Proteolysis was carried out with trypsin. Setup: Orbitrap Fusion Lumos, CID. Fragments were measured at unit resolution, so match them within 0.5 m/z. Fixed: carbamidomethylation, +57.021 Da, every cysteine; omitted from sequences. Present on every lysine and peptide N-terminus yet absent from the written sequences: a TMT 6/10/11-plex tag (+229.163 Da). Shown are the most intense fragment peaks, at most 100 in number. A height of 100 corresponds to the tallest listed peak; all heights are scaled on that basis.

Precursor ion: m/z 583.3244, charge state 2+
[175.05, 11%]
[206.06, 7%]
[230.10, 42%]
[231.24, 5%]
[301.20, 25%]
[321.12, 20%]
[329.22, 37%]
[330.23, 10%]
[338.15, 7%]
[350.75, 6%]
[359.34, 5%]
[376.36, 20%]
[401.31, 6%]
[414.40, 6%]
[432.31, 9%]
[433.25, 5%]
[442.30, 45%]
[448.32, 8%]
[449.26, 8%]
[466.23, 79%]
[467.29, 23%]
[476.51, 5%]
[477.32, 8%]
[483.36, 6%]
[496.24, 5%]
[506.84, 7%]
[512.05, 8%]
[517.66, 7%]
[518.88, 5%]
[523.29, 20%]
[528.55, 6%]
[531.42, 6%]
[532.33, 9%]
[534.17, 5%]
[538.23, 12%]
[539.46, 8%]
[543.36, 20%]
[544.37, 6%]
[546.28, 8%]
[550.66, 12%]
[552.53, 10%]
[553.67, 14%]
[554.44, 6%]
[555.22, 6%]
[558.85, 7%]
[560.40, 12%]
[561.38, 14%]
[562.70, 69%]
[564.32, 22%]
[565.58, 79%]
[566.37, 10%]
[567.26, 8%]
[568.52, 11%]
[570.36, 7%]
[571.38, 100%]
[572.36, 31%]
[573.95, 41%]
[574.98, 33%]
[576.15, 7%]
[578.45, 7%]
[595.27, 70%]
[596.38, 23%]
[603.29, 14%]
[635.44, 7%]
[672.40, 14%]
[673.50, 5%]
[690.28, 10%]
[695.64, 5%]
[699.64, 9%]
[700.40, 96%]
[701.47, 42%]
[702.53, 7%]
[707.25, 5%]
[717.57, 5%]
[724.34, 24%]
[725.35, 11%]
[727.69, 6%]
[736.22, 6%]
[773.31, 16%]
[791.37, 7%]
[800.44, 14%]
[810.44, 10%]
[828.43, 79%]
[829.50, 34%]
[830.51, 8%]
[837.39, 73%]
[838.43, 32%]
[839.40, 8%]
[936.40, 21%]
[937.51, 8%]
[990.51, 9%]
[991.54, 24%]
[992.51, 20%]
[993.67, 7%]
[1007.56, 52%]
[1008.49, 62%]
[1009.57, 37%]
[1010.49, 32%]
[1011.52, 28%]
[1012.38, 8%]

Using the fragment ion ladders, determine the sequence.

The precursor m/z of 583.3244 at charge 2+ translates to a neutral mass of 1164.634 Da.

Series: y; read from: C-terminus; start: water plus a proton (19.018):
y1 175.05: +156.03 = R
y2 338.15: +163.10 = Y
y3 466.23: +128.08 = Q
y4 595.27: +129.04 = E
y5 724.34: +129.07 = E
y6 837.39: +113.05 = L/I
Delta mass, final y ion to intact peptide (MH+): 328.25 = V with the terminal +229.16

b ions in order from the N-terminus, measured from a proton (1.007):
b1 329.22: +328.21 = V with the terminal +229.16
b2 442.30: +113.08 = L/I
b3 571.38: +129.08 = E
b4 700.40: +129.02 = E
b5 828.43: +128.03 = Q
b6 991.54: +163.11 = Y
What is left from the last b ion to MH+ less water: 156.09 = R

We match the spectrum to VIEEQYR, calculated mass 1164.634 Da. Caveat: nothing in these steps tells L from I.

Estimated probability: 99%
Peak identities:
175.05 y1
338.15 y2
466.23 y3
595.27 y4
724.34 y5
837.39 y6
329.22 b1
442.30 b2
571.38 b3
700.40 b4
828.43 b5
991.54 b6
321.12 y2-NH3
707.25 y5-NH3
810.44 b5-H2O
301.20 a1
414.40 a2
543.36 a3
672.40 a4
800.44 a5
467.29 y3+i
572.36 b3+i
596.38 y4+i
701.47 b4+i
725.35 y5+i
829.50 b5+i
838.43 y6+i